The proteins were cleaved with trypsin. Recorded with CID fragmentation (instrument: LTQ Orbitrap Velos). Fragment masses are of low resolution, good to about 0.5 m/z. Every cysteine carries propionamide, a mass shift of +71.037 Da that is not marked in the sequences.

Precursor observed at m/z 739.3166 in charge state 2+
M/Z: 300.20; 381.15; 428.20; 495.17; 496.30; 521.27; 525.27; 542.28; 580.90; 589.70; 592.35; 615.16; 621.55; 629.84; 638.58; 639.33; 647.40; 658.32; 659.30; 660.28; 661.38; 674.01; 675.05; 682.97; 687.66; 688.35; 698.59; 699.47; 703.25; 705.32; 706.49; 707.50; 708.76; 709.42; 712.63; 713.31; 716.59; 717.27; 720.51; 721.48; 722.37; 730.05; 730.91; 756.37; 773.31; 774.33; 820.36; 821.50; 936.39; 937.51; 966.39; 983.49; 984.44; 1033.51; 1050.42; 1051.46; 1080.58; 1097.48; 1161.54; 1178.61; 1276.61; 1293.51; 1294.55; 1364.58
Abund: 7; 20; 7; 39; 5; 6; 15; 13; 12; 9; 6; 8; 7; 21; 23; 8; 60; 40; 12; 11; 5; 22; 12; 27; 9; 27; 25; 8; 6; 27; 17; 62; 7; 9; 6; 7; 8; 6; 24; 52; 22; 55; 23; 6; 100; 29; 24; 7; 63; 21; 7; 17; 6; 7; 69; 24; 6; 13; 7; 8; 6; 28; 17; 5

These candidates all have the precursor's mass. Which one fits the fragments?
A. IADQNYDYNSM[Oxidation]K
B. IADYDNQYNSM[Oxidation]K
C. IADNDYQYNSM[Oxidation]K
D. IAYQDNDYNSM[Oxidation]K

Result: A, IADQNYDYNSM[Oxidation]K.

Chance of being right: 0.99
Matched peaks: 773.31: y6, 1050.42: y8, 936.39: y7, 647.40: y10^2, 730.05: p-18^2, 658.32: y5, 495.17: y4, 774.33: y6 M+1, 1293.51: y10, 688.35: b6-17, 682.97: y11^2, 705.32: b6, 1051.46: y8 M+1, 820.36: b7, 937.51: y7 M+1, 381.15: y3, 983.49: b8, 1294.55: y10 M+1, 525.27: b5-17, 1097.48: b9, 542.28: b5, 659.30: y5 M+1, 580.90: y9-18^2, 589.70: y9^2, 1178.61: y9, 821.50: b7 M+1, 428.20: b4, 966.39: b8-17, 1161.54: y9-17, 1033.51: y8-17, 300.20: b3, 984.44: b8 M+1, 756.37: y6-17, 1080.58: b9-17, 1276.61: y10-17, 1364.58: y11, 496.30: y4 M+1